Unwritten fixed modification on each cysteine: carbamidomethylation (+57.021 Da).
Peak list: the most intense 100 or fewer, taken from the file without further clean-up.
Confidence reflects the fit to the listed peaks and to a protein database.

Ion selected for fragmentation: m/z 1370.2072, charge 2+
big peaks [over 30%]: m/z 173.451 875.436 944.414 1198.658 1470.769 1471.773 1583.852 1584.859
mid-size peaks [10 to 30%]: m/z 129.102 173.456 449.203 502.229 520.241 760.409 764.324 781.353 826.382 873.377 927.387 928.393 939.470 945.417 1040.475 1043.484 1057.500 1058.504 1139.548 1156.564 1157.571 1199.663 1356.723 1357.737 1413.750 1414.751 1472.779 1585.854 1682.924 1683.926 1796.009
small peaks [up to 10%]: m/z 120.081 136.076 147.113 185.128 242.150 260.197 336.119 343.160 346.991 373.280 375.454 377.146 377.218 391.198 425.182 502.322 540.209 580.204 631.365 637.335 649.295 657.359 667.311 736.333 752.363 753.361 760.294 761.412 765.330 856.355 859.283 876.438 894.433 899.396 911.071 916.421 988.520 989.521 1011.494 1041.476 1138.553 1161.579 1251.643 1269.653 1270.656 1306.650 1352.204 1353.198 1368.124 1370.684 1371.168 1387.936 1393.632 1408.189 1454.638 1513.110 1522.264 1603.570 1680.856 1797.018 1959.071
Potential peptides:
1. ALGYDFNYLVIGGGTPLIDEEELLK	0.99
PTMs: none
Chemical formula: C127H195N27O40
Mass error: -2.0 ppm
Bonds covered: 20 of 24
Neutral mass: 2738.400 Da
Ion assignments:
1470.769,y(14)
1583.852,y(15)
1471.773,y(14) isotope
1584.859,y(15) isotope
1198.658,y(10)
875.436,y(7)
944.414,b(8)
1199.663,y(10) isotope
1682.924,y(16)
1057.500,b(9)
1413.750,y(13)
764.324,b(7)-NH3
1156.564,b(10)
1683.926,y(16) isotope
927.387,b(8)-NH3
760.409,y(6)
1414.751,y(13) isotope
1585.854,y(15) 2nd isotope
1356.723,y(12)
1040.475,b(9)-NH3
1472.779,y(14) 2nd isotope
520.241,b(5)
502.229,b(5)-H2O
1796.009,y(17)
928.393,b(8)-NH3 isotope
781.353,b(7)
129.102,y(1)-H2O
1357.737,y(12) isotope
1157.571,b(10) isotope
945.417,b(8) isotope
449.203,int(LGYD)
1139.548,b(10)-NH3
1058.504,b(9) isotope
876.438,y(7) isotope
391.198,int(NYL)
136.076,immonium Y
540.209,int(YDFN)
260.197,y(2)
761.412,y(6) isotope
1797.018,y(17) isotope
377.146,int(DFN)
765.330,b(7)-NH3 isotope
1270.656,b(11) isotope
1138.553,b(10)-H2O
649.295,b(6)-H2O
631.365,y(5)
373.280,y(3)
336.119,int(GYD)
1041.476,b(9)-NH3 isotope
242.150,b(3)
989.521,y(8) isotope
916.421,a(8)
185.128,b(2)
120.081,immonium F
988.520,y(8)
753.361,a(7)
1251.643,b(11)-H2O
502.322,y(4)
1959.071,y(18)
667.311,b(6)
425.182,int(FNY)
147.113,y(1)
1269.653,b(11)

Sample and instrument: The study's record names Sulfurospirillum multivorans and Sulfurospirillum cavolei NBRC 109482. Sample conditions: material: cells; extract: crude extract, short SDS gel cleanup. enzyme=trypsin. Instrument = Orbitrap Fusion; fragmentation = HCD.